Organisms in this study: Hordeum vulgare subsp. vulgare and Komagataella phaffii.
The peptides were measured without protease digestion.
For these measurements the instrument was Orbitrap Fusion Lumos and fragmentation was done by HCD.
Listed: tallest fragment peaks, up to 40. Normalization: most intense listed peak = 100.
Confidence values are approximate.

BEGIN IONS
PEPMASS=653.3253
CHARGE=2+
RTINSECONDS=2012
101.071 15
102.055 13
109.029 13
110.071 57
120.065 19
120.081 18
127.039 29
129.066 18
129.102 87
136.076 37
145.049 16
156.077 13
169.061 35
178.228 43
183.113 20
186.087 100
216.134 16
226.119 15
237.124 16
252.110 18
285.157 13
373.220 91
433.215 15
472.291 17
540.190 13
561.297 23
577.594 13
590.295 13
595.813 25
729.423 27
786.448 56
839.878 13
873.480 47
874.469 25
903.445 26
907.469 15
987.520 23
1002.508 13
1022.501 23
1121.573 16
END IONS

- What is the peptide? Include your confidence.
  SGSSNSGGSLVPRT (very high, 99%)

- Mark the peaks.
  y3+ 373.220
y8+ 786.448
y9+ 873.480
y7+ 729.423
y10+ 987.520
y1+ 120.065
y4+ 472.291
y1-H2O+ 102.055